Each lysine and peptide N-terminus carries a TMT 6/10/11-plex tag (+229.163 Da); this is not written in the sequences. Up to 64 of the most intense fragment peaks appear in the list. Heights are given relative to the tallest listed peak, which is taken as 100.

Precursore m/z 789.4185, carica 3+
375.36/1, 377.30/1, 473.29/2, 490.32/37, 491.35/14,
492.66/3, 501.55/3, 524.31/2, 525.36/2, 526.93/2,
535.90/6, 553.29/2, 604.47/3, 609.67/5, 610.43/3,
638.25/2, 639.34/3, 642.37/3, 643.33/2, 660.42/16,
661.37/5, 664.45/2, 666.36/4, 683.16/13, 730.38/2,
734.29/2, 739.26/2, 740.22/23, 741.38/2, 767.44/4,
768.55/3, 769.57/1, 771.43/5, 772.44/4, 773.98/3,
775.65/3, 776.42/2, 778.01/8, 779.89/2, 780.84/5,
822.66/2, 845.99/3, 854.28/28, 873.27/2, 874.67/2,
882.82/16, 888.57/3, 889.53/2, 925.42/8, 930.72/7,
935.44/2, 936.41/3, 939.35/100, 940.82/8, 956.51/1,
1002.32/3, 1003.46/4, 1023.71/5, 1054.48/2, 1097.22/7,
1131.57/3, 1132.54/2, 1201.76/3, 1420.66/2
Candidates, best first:
* SVHITFSSFENVEGLPAFR, 99%
Monoisotopic mass: 2365.2269 Da | Precursor error: +2.8 ppm | Bond coverage: 8 of 18 | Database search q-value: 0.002 | Precursor neutral mass: 2365.234 Da
Peak identities:
375.36/1 (none), 377.30/1 (none), 473.29/2 (none), 490.32/37 (y4), 491.35/14 (y4 iso1),
492.66/3 (none), 501.55/3 (none), 524.31/2 (none), 525.36/2 (none), 526.93/2 (none),
535.90/6 (none), 553.29/2 (b3), 604.47/3 (none), 609.67/5 (none), 610.43/3 (none),
638.25/2 (none), 639.34/3 (none), 642.37/3 (y6-H2O), 643.33/2 (none), 660.42/16 (y6),
661.37/5 (y6 iso1), 664.45/2 (none), 666.36/4 (b4), 683.16/13 (b10++ or y12++), 730.38/2 (none),
734.29/2 (none), 739.26/2 (none), 740.22/23 (b11++), 741.38/2 (none), 767.44/4 (b5),
768.55/3 (none), 769.57/1 (none), 771.43/5 (y7-H2O), 772.44/4 (none), 773.98/3 (none),
775.65/3 (none), 776.42/2 (none), 778.01/8 (none), 779.89/2 (none), 780.84/5 (none),
822.66/2 (none), 845.99/3 (none), 854.28/28 (b13++), 873.27/2 (none), 874.67/2 (none),
882.82/16 (b14++), 888.57/3 (y8), 889.53/2 (y8 iso1), 925.42/8 (none), 930.72/7 (none),
935.44/2 (none), 936.41/3 (none), 939.35/100 (b15++), 940.82/8 (none), 956.51/1 (none),
1002.32/3 (none), 1003.46/4 (none), 1023.71/5 (none), 1054.48/2 (none), 1097.22/7 (none),
1131.57/3 (y10), 1132.54/2 (y10 iso1), 1201.76/3 (none), 1420.66/2 (none)

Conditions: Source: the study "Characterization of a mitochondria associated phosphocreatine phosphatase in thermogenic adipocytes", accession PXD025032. organism=Mus musculus. The study asks what enzyme drives futile creatine cycling in thermogenic fat cells. A purified mitochondrial fraction with phosphocreatine hydrolase activity was analysed by quantitative proteomics, identifying TNAP, and adipose tissue from mice with adipocyte TNAP depletion was compared with controls. Samples were TMTpro-multiplexed, so each run holds several conditions. The enzyme used for digestion was trypsin. Spectra were recorded on Orbitrap Fusion Lumos using CID fragmentation. Low-resolution MS/MS; allow 0.5 m/z on fragment masses.